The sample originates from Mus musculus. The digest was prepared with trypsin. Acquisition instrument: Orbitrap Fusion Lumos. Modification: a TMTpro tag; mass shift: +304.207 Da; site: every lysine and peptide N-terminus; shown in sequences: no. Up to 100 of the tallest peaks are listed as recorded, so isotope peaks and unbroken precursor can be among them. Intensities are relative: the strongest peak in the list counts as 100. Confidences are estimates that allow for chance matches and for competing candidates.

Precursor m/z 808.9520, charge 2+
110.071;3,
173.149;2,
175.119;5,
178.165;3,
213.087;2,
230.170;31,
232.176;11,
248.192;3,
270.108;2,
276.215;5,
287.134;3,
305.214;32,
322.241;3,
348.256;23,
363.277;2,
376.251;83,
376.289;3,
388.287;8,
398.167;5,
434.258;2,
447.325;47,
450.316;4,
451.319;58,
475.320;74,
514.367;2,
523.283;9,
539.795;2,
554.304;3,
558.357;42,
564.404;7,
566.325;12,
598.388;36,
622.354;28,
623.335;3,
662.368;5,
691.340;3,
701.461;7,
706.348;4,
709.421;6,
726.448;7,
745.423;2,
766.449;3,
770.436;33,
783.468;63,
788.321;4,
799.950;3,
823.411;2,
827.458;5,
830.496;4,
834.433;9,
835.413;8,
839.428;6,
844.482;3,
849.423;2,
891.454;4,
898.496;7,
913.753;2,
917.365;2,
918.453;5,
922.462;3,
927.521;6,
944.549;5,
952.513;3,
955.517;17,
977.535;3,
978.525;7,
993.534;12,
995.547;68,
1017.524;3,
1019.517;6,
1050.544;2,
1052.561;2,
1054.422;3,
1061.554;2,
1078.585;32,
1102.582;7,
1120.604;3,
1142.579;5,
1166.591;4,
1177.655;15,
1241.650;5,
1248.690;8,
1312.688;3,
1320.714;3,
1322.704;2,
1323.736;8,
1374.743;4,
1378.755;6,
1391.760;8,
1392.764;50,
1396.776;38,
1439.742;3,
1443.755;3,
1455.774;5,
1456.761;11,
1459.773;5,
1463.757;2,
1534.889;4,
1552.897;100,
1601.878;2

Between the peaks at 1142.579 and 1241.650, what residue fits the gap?
A residue mass of 99.068, that of valine (V), matches the observed gap of 99.071.

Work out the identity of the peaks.
451.319 y1 +K, 598.388 y2 +F, 726.448 y3 +Q, 783.468 y4 +G, 898.496 y5 +D, 995.547 y6 +P, 1142.579 y7 +M[Oxidation], 1241.650 y8 +V, 376.251 b1 +A, 475.320 b2 +V, 622.354 b3 +M[Oxidation], 834.433 b5 +PD, 891.454 b6 +G, 1019.517 b7 +Q, 1166.591 b8 +F, 709.421 y3-NH3, 766.449 y4-NH3, 977.535 y6-H2O, 978.525 y6-NH3, 1078.585 y7-CH4SO, 1177.655 y8-CH4SO, 558.357 b3-CH4SO, 770.436 b5-CH4SO, 827.458 b6-CH4SO, 955.517 b7-CH4SO, 1102.582 b8-CH4SO, 348.256 a1, 447.325 a2, 799.950 precursor-H2O 2+, 213.087 internal PD, 270.108 internal PDG, 398.167 internal PDGQ, 305.214 whole tag

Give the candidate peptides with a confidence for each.
AVM[Oxidation]PDGQFK 0.99

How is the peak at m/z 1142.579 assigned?
m/z 1142.579 is y7: the last 7 residues (MPDGQFK), charge 1+.

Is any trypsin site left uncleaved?
None present.

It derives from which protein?
Peroxiredoxin-1 (Prdx1, P35700), residues 19 to 27.

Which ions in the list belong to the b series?
b1, b2, b3, b5, b6, b7 and b8.